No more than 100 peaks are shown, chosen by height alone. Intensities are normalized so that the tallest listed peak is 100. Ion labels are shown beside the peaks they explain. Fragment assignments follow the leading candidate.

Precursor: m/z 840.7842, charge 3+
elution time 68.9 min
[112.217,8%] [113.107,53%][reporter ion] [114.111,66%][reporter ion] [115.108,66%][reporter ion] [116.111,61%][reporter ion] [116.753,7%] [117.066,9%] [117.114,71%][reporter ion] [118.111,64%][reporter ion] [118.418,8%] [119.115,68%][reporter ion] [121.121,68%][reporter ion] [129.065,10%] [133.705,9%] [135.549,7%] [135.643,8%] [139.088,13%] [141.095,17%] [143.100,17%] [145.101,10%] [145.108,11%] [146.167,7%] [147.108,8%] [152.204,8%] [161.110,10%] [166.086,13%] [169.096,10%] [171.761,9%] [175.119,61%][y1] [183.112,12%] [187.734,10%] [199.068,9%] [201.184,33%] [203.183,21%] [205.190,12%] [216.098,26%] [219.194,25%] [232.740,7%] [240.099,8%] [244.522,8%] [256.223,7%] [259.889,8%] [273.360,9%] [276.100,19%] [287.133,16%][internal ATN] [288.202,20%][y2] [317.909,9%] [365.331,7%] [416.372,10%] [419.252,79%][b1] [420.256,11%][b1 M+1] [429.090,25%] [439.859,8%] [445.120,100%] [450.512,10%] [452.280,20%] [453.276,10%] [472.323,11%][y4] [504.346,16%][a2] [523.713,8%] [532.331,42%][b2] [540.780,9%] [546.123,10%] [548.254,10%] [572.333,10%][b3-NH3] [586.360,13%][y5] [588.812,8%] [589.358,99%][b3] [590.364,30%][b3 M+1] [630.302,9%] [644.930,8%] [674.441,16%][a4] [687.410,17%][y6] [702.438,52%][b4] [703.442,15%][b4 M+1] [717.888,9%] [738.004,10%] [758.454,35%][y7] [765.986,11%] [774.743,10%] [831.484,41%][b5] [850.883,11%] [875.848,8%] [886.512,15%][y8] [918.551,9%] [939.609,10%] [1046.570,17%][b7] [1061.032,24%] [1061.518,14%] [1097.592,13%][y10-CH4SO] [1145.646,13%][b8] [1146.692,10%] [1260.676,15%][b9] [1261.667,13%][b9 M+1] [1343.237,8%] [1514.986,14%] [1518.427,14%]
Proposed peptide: [+304.2054]-NLGIESQVDVM[+15.9949]QQATNAILR [0.99]
Calculated monoisotopic mass: 2519.3320 Da
Mass error: -0.5 ppm
Matched intensity: 58%
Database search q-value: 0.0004
Source protein: Probable ATP-dependent RNA helicase DDX46 (Ddx46, Q62780)
Protein positions: 864-883
Observed mass: 2519.331 Da

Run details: This sample is of Rattus rattus origin. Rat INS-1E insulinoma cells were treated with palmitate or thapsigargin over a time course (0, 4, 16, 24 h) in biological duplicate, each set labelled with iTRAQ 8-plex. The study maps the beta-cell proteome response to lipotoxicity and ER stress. Sample details: material: INS-1E insulinoma cells; strain: INS-1E. Peptides were produced with trypsin as the protease. Instrument = LTQ Orbitrap Velos; fragmentation = HCD.